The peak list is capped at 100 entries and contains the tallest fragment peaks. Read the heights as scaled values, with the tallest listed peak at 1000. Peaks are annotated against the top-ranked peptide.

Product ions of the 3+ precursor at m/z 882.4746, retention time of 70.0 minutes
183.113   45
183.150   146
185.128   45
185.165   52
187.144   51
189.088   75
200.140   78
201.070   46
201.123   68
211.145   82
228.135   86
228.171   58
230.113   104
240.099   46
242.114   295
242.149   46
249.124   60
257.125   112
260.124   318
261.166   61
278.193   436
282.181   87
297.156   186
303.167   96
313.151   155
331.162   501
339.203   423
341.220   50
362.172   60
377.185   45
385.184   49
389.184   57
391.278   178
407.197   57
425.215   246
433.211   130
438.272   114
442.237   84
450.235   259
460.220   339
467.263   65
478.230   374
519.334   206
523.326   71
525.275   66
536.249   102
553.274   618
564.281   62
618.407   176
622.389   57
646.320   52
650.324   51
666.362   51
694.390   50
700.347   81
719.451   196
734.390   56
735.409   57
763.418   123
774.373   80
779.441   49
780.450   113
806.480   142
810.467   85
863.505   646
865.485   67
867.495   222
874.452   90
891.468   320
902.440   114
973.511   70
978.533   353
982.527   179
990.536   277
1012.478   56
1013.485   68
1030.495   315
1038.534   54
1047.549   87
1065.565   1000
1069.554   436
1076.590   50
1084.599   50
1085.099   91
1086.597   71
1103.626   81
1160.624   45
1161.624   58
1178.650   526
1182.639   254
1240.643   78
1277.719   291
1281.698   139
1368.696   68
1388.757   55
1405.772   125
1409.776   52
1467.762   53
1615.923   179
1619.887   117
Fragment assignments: 183.11 (internal LS-H2O) | 183.15 (internal PL-CO) | 189.09 (b_2) | 200.14 (internal QV-CO) | 201.12 (internal LS) | 211.15 (internal PL) | 228.14 (internal QV) | 230.11 (internal SAA) | 242.11 (b_3-H2O) | 242.15 (internal LQ) | 257.13 (internal QQ) | 260.12 (b_3) | 261.17 (y_2-NH3) | 278.19 (y_2) | 297.16 (internal PAQ) | 303.17 (a_4) | 313.15 (b_4-H2O) | 331.16 (b_4) | 339.20 (internal QPL) | 341.22 (internal LQV) | 377.19 (internal SAAF) | 385.18 (internal QQQ) | 391.28 (y_3) | 425.22 (internal PAQQ) | 438.27 (internal PLQV) | 450.24 (a_5) | 460.22 (b_5-H2O) | 467.26 (internal QQPL) | 478.23 (b_5) | 519.33 (y_4) | 553.27 (internal PAQQQ) | 618.41 (y_5) | 646.32 (b_7) | 650.32 (internal PAQQQP) | 694.39 (y_13-H2O++) | 719.45 (y_6) | 774.37 (b_8) | 806.48 (y_7) | 863.51 (y_8) | 902.44 (b_9) | 978.53 (y_9) | 1012.48 (b_10-H2O) | 1013.49 (b_10-H2O isotope) | 1030.50 (b_10) | 1047.55 (y_10-H2O) | 1065.57 (y_10) | 1084.60 (y_20++) | 1085.10 (y_20++ isotope) | 1161.62 (y_11-NH3) | 1178.65 (y_11) | 1240.64 (b_12) | 1277.72 (y_12) | 1368.70 (b_13) | 1388.76 (y_13-NH3) | 1405.77 (y_13) | 1467.76 (b_14) | 1615.92 (y_15)
Best match: TSAAFPAQQQPLQVLSDGSTVQLPR(+6)
Certainty: almost certain
Mods: a heavy SILAC label on R25
Error: +3.9 ppm
Bonds covered: 20 of 24
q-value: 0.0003
Neutral mass: 2644.402 Da

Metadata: Sample source (organism): Homo sapiens. Sample details: strain: HAP1; material: cells; dose: 5 µM; time: 4 hours; extract: diGly (ubiquitin remnant) peptide enrichment. Protein cleavage by trypsin. Mass spectrometer Q Exactive Plus, fragmentation HCD.